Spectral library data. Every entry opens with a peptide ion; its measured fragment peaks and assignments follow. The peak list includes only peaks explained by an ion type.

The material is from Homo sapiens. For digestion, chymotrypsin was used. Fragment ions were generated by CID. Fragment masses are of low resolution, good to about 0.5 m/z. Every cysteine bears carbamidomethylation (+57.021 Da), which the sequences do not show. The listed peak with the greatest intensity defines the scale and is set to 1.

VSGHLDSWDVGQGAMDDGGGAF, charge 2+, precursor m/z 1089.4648
```text
998.4(1.000) (b21-H2O++ or b21-NH3++)
997.5(0.901) (b9)
1281.7(0.823) (b12)
897.3(0.627) (y10)
1282.6(0.615) (b12 M+1)
1007.5(0.575) (y11-H2O)
882.5(0.481) (b8)
1181.5(0.426) (y13)
1096.5(0.408) (b10)
1025.6(0.350) (y11)
1410.6(0.347) (b14 M+1)
769.3(0.330) (y8)
1409.6(0.323) (b14)
1296.6(0.308) (y14)
1065.4(0.300) (y12-NH3)
1182.5(0.293) (y13 M+1)
1064.5(0.254) (y12-H2O)
1097.5(0.254) (b10 M+1)
1297.7(0.241) (y14 M+1)
1153.5(0.228) (b11)
1026.6(0.212) (y11 M+1)
883.4(0.199) (b8 M+1)
1066.4(0.192) (y12-NH3 M+1)
1154.5(0.182) (b11 M+1)
1008.4(0.160) (y11-H2O M+1)
```
Certainty: near certain

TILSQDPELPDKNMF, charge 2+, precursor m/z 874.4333
```text
792.1(1.000) (b14++)
751.4(0.964) (y6)
767.5(0.603) (y13++)
997.5(0.555) (b9)
1090.5(0.386) (y9)
865.6(0.360) (p-H2O++)
979.4(0.224) (b9-H2O)
711.0(0.213) (y12++)
1205.4(0.198) (y10)
752.4(0.189) (y6 M+1)
998.5(0.158) (b9 M+1)
1420.7(0.144) (y12)
658.3(0.134) (b6)
864.3(0.130) (y7)
539.4(0.115) (y4)
1094.7(0.096) (b10)
1421.8(0.087) (y12 M+1)
654.3(0.084) (y5)
1451.8(0.054) (b13)
1091.6(0.048) (y9 M+1)
1073.6(0.045) (y9-NH3)
```
Certainty: near certain